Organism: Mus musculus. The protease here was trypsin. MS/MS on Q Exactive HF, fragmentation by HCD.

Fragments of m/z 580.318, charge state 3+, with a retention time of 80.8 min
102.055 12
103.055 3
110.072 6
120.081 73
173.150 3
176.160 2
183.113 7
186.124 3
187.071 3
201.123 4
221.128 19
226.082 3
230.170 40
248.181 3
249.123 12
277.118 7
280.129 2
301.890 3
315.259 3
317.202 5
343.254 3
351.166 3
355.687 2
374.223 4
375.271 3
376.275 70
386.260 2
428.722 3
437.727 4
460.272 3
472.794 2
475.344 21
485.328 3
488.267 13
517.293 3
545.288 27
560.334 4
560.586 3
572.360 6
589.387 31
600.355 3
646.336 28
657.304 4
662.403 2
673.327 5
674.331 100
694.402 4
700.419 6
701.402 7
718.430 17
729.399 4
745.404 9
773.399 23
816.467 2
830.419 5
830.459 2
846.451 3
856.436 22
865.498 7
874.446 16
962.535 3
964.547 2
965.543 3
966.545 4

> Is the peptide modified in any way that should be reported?
Yes, it has a TMT 6/10/11-plex tag on the N-terminus and a TMT 6/10/11-plex tag on K12.

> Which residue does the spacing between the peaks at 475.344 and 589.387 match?
That is a gap of 114.043, so it matches asparagine (N) (residue mass 114.043).

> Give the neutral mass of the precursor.
Evaluating 3 × (m/z − 1.00728) gives 1737.932 Da.

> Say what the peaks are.
| m/z | ion |
|---|---|
| 376.275 | y1 |
| 475.344 | y2 |
| 589.387 | y3 |
| 718.430 | y4 |
| 865.498 | y5 |
| 966.545 | y6 |
| 317.202 | b1 |
| 374.223 | b2 |
| 488.267 | b3 |
| 545.288 | b4 |
| 674.331 | b5 |
| 773.399 | b6 |
| 874.446 | b7 |
| 572.360 | y3-17 |
| 700.419 | y4-18 |
| 701.402 | y4-17 |
| 657.304 | b5-17 |
| 856.436 | b7-18 |
| 460.272 | a3 |
| 517.293 | a4 |
| 646.336 | a5 |
| 745.404 | a6 |
| 846.451 | a7 |
| 183.113 | internal VT-18 |
| 187.071 | internal GE |
| 201.123 | internal VT |
| 221.128 | internal TF-28 |
| 249.123 | internal TF |
| 277.118 | internal FE |
| 102.055 | immonium E |
| 120.081 | immonium F |
| 230.170 | cleaved tag |

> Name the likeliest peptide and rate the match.
[TMT6plex]-SGNGEVTFENVK[TMT6plex] [99%]

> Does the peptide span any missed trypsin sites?
No, none.

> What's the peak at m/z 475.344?
m/z 475.344 is assigned as y2, that is, the last 2 residues (VK), charge 1+.

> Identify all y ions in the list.
y1, y2, y3, y4, y5 and y6.

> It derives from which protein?
Electrogenic aspartate/glutamate antiporter SLC25A12, mitochondrial (Slc25a12, Q8BH59), residues 101 to 112.